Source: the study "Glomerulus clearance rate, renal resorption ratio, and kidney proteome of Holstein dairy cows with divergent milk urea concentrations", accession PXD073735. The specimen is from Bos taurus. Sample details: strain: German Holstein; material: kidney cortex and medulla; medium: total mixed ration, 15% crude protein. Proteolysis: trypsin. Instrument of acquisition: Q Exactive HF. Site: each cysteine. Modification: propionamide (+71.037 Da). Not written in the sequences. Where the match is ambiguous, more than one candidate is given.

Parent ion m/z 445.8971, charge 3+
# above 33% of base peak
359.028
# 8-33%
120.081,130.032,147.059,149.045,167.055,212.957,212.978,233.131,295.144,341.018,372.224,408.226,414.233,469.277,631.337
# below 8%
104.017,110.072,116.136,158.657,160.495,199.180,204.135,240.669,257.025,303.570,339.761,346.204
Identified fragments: 372.224 is y3 | 469.277 is y4 | 295.144 is b2 | 408.226 is b3 | 120.081 is imm F
Best candidate: FFIVACDPPQK
Confidence in the match: 90%
Next best: -
Modifications: only the fixed ones; Elemental formula: C63H94N14O16S; Theoretical neutral mass: 1334.6693 Da; Intensity explained: 21%; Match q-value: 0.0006; Protein match: Ribonuclease K6 (RNASE6, P08904); Precursor neutral mass: 1334.669 Da